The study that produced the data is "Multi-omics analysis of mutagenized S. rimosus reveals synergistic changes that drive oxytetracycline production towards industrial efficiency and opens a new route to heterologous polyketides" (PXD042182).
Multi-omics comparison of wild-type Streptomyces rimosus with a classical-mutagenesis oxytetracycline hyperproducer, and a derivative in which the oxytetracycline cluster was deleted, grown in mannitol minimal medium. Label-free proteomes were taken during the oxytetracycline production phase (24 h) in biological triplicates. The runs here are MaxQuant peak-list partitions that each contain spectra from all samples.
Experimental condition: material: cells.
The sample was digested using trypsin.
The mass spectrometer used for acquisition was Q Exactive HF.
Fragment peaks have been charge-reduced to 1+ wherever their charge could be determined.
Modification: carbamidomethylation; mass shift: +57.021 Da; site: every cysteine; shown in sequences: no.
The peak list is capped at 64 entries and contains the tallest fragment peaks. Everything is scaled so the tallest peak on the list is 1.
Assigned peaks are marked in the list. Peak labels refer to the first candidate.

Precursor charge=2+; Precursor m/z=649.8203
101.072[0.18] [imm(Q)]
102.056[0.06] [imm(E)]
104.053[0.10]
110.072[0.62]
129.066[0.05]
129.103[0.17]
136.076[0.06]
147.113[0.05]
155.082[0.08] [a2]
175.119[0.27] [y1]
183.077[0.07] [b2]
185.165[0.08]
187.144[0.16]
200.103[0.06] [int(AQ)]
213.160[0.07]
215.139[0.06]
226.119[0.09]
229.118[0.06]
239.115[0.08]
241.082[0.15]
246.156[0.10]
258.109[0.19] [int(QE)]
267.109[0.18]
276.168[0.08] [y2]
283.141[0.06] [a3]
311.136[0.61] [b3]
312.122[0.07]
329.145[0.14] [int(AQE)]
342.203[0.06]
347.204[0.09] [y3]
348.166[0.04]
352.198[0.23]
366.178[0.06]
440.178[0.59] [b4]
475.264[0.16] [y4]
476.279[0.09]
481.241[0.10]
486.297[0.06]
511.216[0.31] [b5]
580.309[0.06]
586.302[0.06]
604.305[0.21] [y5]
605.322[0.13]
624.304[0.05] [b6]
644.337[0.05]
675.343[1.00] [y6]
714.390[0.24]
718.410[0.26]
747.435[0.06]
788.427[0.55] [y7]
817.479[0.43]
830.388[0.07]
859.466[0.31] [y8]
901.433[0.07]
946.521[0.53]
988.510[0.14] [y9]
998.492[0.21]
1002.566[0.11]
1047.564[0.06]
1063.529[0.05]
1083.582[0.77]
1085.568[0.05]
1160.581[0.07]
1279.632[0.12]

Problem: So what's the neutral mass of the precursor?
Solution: By the relation M = (m/z − 1.00728) × 2, M is 1297.626 Da.

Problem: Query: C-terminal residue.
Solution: Arginine, written R.

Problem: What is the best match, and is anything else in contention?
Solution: [Gln->pyro-Glu]-QAQEAIAEQATR (prob. 99%)

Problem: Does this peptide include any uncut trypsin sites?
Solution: Count: 0.

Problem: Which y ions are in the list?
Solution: y1, y2, y3, y4, y5, y6, y7, y8 and y9.

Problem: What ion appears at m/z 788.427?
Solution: The ion at m/z 788.427 is y7, corresponding to the last 7 residues (IAEQATR), charge 1+.